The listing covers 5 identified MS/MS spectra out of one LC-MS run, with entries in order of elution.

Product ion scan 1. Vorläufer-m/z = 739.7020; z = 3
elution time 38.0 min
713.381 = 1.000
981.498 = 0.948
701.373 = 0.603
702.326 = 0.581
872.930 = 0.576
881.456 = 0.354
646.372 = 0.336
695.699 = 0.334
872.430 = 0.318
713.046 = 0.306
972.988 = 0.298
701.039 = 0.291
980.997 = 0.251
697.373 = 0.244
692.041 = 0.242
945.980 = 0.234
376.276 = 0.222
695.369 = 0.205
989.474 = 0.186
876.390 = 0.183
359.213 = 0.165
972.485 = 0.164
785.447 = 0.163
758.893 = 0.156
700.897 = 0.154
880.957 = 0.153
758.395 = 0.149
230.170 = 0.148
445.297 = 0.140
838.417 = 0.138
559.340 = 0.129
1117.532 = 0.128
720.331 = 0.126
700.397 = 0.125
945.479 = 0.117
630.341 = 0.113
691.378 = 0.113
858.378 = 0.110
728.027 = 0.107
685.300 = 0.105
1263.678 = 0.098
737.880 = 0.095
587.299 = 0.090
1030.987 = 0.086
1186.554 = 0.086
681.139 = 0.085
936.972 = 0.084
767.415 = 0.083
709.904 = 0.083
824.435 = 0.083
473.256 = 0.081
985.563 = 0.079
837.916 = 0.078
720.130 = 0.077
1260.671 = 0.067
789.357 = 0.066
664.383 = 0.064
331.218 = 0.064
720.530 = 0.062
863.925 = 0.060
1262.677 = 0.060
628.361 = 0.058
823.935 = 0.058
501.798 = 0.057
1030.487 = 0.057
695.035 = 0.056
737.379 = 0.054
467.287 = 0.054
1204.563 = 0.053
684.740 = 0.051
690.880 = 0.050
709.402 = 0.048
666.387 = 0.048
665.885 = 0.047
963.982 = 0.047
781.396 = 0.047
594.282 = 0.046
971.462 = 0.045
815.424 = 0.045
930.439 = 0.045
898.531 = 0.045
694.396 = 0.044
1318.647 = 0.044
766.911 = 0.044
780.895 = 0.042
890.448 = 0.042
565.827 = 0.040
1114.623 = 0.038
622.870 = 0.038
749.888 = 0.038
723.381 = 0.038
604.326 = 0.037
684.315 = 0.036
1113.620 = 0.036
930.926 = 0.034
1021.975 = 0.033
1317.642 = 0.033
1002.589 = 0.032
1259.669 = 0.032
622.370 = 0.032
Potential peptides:
#1 [+229.1629]-ENNDSSIQSIRSNS[+79.9663]K[+229.1629] (0.99)
Formula: C81[13C]8H152N25[15N]2O36P; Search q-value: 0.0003; Protein match: Coronin (PF3D7_1251200, Q8I4S2); Observed mass: 2216.084 Da
Annotation:
y1 376.276
y11(2+) 758.395
y13(2+) 872.930
b1 359.213
b2 473.256
b3 587.299
b4 702.326
b5 789.357
b6 876.390
b7 989.474
b8 1117.532
b9 1204.563
b10 1317.642
b11(2+) 737.379
b12(2+) 780.895
b13(2+) 837.916
y2-H3PO4 445.297
y3-H3PO4 559.340
y4-H3PO4 646.372
y7-H3PO4 1002.589
y7-H3PO4(2+) 501.798
y8-H3PO4(2+) 565.827
y9-H3PO4(2+) 622.370
y10-H3PO4(2+) 665.885
y11-H3PO4(2+) 709.402
y12-H3PO4(2+) 766.911
y13-H3PO4(2+) 823.935
y13-H2O(2+) 863.925
y14-H3PO4(2+) 880.957
b4-H2O 684.315
b4-NH3 685.300
b6-H2O 858.378
b7-H2O 971.462
b9-H2O 1186.554
b14-H3PO4(2+) 872.430
a1 331.218
tag ion 230.170
y9-H3PO4(2+) M+1 622.870
y10-H3PO4(2+) M+1 666.387
y11-H3PO4(2+) M+1 709.904
b11(2+) M+1 737.880
y11(2+) M+1 758.893
b12(2+) M+1 781.396
y13-H3PO4(2+) M+1 824.435
b13(2+) M+1 838.417
b10 M+1 1318.647

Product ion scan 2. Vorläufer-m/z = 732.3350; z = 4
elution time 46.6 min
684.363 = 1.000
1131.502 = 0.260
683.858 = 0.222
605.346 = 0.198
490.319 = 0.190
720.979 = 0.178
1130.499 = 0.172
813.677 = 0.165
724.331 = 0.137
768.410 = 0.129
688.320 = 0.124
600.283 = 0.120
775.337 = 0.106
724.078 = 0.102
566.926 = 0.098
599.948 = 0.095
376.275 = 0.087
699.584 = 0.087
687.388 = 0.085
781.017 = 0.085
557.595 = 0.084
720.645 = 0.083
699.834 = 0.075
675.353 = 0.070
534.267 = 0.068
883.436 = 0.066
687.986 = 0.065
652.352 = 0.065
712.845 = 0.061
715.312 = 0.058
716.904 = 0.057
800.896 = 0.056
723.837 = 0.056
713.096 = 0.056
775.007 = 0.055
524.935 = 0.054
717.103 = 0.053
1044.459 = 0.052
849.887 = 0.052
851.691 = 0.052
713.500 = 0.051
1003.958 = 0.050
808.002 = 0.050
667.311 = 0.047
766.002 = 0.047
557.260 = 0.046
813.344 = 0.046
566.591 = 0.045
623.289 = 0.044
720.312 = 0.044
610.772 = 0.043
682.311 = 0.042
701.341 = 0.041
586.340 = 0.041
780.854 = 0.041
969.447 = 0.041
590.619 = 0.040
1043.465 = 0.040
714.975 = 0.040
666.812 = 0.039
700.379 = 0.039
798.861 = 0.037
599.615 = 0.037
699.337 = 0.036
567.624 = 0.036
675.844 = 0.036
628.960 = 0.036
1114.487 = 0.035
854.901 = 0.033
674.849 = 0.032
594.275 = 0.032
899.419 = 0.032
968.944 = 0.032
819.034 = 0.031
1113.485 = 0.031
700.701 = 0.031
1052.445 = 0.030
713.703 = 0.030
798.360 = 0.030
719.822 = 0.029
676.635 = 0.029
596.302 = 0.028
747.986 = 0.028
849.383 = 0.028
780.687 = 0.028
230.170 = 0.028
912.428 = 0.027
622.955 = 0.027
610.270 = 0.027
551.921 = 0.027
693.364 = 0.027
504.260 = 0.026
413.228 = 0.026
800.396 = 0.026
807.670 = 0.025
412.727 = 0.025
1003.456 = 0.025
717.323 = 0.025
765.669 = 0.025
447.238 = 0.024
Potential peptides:
#1 [+229.1629]-ENITHS[+79.9663]NNINNHVSC[+57.0215]DYDNK[+229.1629] (0.98)
Formula: C112[13C]8H187N34[15N]2O45PS; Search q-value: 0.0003; Protein match: PUB domain-containing protein, putative (PF3D7_1304400, Q8IES1); Observed mass: 2925.311 Da
Annotation:
y1 376.275
y2 490.319
y3 605.346
y4 768.410
y5 883.436
y6 1043.465
y7 1130.499
b3 586.340
b4 687.388
b5(2+) 412.727
b8(2+) 610.270
b9(2+) 666.812
b10(2+) 723.837
b11(2+) 780.854
b12(2+) 849.383
b12(3+) 566.591
b13(3+) 599.615
b16(3+) 720.312
b6-H3PO4(2+) 447.238
b7-H3PO4(2+) 504.260
b10-H3PO4(2+) 674.849
b12-H3PO4(2+) 800.396
tag ion 230.170
b5(2+) M+1 413.228
b9(2+) M+1 667.311
b16(3+) M+1 720.645
b16(3+) M+2 720.979
b12(2+) M+1 849.887
y6 M+1 1044.459

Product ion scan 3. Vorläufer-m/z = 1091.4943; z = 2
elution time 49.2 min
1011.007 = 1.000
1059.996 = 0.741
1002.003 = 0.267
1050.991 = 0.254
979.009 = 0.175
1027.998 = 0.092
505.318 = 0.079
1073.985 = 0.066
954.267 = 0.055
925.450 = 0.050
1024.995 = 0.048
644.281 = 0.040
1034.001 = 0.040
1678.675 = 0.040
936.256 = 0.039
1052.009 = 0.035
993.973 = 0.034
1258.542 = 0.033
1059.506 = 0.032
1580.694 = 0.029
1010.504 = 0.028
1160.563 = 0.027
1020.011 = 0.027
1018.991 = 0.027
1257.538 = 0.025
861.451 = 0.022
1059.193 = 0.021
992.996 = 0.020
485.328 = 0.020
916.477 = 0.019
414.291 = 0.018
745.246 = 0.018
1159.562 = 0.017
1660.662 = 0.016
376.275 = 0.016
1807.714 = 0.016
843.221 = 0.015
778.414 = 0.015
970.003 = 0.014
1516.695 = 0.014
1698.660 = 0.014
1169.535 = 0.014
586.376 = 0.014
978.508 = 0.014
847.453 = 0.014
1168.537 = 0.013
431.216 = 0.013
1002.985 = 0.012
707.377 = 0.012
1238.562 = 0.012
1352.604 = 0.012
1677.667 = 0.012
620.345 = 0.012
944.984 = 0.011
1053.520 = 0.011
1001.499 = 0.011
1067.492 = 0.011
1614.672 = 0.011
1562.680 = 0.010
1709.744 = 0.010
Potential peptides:
#1 [+229.1629]-ALATM[+15.9949]NS[+79.9663]QDM[+15.9949]ASDEK[+229.1629] (0.90)
Formula: C79[13C]8H147N20[15N]2O36PS2; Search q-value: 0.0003; Protein match: Transcription elongation factor s-II, putative (PF3D7_0714500, Q8IBV2); Observed mass: 2180.974 Da
Annotation:
y1 376.275
y2 505.318
y3 620.345
y4 707.377
y5 778.414
y6 925.450
y8 1168.537
b2 414.291
b3 485.328
b4 586.376
b6 847.453
b9 1257.538
b13 1677.667
y6-CH4SO 861.451
b7-H3PO4 916.477
b9-H3PO4 1159.562
y8 M+1 1169.535
b9 M+1 1258.542

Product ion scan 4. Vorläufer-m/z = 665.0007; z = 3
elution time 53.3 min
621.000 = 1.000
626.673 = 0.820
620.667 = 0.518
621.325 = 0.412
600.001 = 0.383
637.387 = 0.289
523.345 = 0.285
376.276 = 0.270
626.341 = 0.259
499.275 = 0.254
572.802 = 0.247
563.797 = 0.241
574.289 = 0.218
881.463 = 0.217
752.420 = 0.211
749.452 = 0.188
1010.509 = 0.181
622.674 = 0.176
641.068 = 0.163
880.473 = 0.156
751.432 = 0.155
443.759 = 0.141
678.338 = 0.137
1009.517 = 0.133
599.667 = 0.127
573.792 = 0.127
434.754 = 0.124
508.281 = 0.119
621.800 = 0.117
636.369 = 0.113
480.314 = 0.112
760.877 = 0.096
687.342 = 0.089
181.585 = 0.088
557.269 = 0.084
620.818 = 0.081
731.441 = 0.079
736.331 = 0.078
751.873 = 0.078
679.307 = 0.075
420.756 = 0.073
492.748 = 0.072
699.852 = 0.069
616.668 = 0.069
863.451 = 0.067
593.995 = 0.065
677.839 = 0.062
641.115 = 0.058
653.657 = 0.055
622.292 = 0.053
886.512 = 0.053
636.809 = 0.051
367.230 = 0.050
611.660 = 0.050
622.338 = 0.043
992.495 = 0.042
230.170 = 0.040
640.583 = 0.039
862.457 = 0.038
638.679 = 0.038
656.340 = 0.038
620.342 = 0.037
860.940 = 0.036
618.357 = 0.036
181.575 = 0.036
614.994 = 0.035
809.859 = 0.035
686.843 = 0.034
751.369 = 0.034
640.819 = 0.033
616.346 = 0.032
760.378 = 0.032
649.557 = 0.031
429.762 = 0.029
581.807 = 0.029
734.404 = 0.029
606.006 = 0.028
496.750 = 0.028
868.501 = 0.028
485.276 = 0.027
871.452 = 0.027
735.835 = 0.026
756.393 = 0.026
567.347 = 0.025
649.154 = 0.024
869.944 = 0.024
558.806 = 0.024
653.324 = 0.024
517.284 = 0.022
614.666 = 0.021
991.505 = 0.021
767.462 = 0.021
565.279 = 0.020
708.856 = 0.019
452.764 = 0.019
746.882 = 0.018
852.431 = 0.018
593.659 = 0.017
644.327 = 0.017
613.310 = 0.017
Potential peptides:
#1 [+229.1629]-HISS[+79.9663]IHEENNFK[+229.1629] (0.90)
#2 [+229.1629]-HIS[+79.9663]SIHEENNFK[+229.1629] (0.10)
These differ only in where the modification sits.
Formula: C79[13C]8H136N21[15N]2O28P; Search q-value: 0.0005; Protein match: Coronin (PF3D7_1251200, Q8I4S2); Observed mass: 1991.980 Da
Annotation (top candidate):
y1 376.276
y2 523.345
y3 637.387
y4 751.432
y5 880.473
y6 1009.517
y7(2+) 573.792
b1 367.230
b2 480.314
b3 567.347
b6(2+) 492.748
b7(2+) 557.269
b10(2+) 735.835
y4-NH3 734.404
y5-H2O 862.457
y5-NH3 863.451
y6-H2O 991.505
y6-NH3 992.495
y6-NH3(2+) 496.750
y7-NH3(2+) 565.279
y8-H2O(2+) 621.325
b4-H3PO4 636.369
b5-H3PO4 749.452
b6-H3PO4 886.512
b6-H3PO4(2+) 443.759
b7-H3PO4(2+) 508.281
b8-H3PO4(2+) 572.802
b10-H3PO4(2+) 686.843
b11-H3PO4(2+) 760.378
tag ion 230.170

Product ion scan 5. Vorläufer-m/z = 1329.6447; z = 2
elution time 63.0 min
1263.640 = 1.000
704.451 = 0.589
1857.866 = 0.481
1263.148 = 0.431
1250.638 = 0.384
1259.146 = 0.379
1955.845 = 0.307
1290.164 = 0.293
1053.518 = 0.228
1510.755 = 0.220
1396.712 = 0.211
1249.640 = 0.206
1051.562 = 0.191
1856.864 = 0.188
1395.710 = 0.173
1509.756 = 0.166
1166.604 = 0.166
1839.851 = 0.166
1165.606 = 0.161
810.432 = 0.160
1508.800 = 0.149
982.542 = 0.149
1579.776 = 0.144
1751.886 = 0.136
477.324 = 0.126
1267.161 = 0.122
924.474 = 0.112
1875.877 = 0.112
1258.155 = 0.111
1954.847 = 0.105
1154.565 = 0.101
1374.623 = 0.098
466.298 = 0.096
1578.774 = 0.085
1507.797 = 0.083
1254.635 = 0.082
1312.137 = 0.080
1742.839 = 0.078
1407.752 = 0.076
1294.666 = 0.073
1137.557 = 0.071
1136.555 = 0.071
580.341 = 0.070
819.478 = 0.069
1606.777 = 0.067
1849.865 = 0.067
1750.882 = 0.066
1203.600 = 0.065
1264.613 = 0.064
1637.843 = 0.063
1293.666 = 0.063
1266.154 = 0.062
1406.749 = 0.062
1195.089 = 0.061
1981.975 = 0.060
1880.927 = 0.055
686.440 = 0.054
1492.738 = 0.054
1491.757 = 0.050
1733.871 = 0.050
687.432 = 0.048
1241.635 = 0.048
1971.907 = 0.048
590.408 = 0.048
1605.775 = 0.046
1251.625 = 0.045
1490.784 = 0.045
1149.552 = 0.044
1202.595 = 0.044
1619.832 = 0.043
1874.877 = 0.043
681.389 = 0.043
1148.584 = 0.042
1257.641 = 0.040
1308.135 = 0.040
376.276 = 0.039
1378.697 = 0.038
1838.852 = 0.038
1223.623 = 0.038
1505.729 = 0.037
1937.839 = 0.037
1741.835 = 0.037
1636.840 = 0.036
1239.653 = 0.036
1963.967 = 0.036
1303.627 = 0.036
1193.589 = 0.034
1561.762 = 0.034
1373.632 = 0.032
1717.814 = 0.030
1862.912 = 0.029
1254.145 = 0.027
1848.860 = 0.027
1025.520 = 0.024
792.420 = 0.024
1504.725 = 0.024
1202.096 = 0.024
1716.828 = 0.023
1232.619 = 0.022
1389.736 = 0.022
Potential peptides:
#1 [+229.1629]-HVNTENETIQNS[+79.9663]YDNITK[+229.1629] (0.99)
Formula: C104[13C]8H179N28[15N]2O42P; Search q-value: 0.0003; Protein match: Uncharacterized protein (PF3D7_1435600, Q8ILA8); Observed mass: 2657.275 Da
Annotation:
y1 376.276
y2 477.324
y3 590.408
y4 704.451
y5 819.478
y6 982.542
y10 1504.725
y11 1605.775
y13 1848.860
b2 466.298
b3 580.341
b4 681.389
b5 810.432
b6 924.474
b7 1053.518
b8 1154.565
b10 1395.710
b11 1509.756
b14 1954.847
y4-H2O 686.440
y4-NH3 687.432
y7-H3PO4 1051.562
y8-H3PO4 1165.606
y9-H3PO4 1293.666
y9-H2O 1373.632
y9-NH3 1374.623
y10-H3PO4 1406.749
y11-H3PO4 1507.797
y12-H3PO4 1636.840
y13-H3PO4 1750.882
b5-H2O 792.420
b8-H2O 1136.555
b9-H2O 1249.640
b12-H3PO4 1578.774
b13-H3PO4 1741.835
b14-H3PO4 1856.864
a7 1025.520
b8-H2O M+1 1137.557
y8-H3PO4 M+1 1166.604
y9-H3PO4 M+1 1294.666
b10 M+1 1396.712
y10-H3PO4 M+1 1407.752
y10 M+1 1505.729
y11-H3PO4 M+1 1508.800
b11 M+1 1510.755
b12-H3PO4 M+1 1579.776
y11 M+1 1606.777
y12-H3PO4 M+1 1637.843
y13-H3PO4 M+1 1751.886

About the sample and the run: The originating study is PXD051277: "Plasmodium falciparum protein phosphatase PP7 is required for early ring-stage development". Material from Plasmodium falciparum 3D7 was analysed. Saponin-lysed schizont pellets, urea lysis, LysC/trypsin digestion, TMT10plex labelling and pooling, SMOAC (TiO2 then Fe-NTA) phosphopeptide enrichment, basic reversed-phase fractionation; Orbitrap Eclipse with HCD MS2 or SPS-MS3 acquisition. Experimental condition: strain: 3D7 DiCre PP7-HA:loxP; material: schizonts (saponin-lysed parasite pellet); medium: RPMI 1640 with Albumax II in human erythrocytes; extract: SMOAC phosphopeptide enrichment, basic reversed-phase fractionation; tmt channels: vehicle (DMSO) vs rapamycin-induced PP7 disruption, 5 each; fraction: fraction 4. Proteins were digested with trypsin. How were the spectra acquired? On Orbitrap Eclipse, using CID.